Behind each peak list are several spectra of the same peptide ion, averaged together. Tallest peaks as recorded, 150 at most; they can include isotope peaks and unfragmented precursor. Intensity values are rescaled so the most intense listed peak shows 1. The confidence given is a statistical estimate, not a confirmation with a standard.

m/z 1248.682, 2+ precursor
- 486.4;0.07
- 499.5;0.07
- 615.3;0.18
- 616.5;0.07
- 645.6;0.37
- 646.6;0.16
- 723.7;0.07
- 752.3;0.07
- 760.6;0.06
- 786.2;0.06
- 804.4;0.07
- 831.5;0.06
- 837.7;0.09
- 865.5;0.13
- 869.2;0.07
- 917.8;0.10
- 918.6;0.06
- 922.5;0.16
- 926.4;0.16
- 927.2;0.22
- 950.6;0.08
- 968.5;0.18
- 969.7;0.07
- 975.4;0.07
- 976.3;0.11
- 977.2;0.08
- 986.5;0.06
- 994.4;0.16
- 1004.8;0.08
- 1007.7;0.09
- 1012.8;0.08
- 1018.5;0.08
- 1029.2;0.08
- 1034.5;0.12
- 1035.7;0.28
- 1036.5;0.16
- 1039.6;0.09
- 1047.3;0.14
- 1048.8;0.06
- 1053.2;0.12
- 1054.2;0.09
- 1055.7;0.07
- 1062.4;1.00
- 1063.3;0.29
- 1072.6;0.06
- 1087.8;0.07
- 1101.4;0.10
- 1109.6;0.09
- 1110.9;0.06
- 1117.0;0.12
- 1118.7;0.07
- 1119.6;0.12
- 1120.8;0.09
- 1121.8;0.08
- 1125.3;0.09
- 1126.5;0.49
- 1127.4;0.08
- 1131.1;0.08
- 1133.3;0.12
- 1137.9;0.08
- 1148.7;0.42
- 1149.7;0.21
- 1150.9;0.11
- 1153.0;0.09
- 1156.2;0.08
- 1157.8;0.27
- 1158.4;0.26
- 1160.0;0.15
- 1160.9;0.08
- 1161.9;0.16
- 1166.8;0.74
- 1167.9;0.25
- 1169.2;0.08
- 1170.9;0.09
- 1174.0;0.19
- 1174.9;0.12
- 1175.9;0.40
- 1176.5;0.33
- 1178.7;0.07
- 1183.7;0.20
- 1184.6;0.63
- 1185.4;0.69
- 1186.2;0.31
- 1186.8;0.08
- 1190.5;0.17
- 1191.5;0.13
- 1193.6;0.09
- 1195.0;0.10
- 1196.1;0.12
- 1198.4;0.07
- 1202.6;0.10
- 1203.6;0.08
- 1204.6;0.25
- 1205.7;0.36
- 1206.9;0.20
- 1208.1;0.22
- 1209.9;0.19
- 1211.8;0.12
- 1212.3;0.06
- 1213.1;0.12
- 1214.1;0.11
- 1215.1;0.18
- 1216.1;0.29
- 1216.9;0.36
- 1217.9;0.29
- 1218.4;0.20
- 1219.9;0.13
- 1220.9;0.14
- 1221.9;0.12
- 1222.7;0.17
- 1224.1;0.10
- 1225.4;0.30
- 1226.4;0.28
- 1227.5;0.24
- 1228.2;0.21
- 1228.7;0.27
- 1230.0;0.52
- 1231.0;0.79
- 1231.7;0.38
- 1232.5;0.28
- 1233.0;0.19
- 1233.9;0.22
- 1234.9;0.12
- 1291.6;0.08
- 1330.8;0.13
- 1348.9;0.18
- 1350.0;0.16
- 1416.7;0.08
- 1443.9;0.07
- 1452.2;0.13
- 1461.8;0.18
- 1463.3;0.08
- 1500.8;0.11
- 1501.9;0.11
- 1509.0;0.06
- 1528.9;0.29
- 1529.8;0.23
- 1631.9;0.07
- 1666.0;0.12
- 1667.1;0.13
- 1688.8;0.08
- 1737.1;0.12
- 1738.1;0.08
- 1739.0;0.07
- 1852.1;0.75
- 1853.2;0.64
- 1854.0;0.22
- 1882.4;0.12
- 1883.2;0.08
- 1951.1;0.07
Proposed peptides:
#1 RAEEEHLGILGPLIHADVGDKVK	secure
Modifications: none
Calculated mass: 2495.3496 Da
Share of listed intensity explained: 31%
Bonds covered: 16 of 22
Order taken from the database: A2-E4, P12-I14, G19-D20, K21-V22
Ions assigned: 1062.4 = b20^2+, 1852.1 = b17, 1853.2 = b17 iso1, 1126.5 = b21^2+ or y21-18^2+, 1148.7 = b10, 1175.9 = b22^2+, 645.6 = y6, 1205.7 = b11, 1528.9 = b14, 1035.7 = b9, 1529.8 = b14 iso1, 1149.7 = b10 iso1, 615.3 = b5, 1461.8 = y14, 968.5 = y9, 1348.9 = y13, 1036.5 = b9 iso1, 922.5 = b8, 1350.0 = y13 iso1, 1667.1 = b15 iso1, 865.5 = b7, 1330.8 = y13-18, 1737.1 = b16, 1666.0 = b15, 1007.7 = a9, 1170.9 = y22^2+, 950.6 = y9-18, 1018.5 = b9-17, 1738.1 = b16 iso1, 1631.9 = y16, 752.3 = b6, 1443.9 = y14-18, 1951.1 = b18, 486.4 = b4, 760.6 = y7, 831.5 = y8

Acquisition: This sample is of Rattus norvegicus origin. Ion dissociation was performed by CID. Low-resolution MS/MS; allow 0.5 m/z on fragment masses.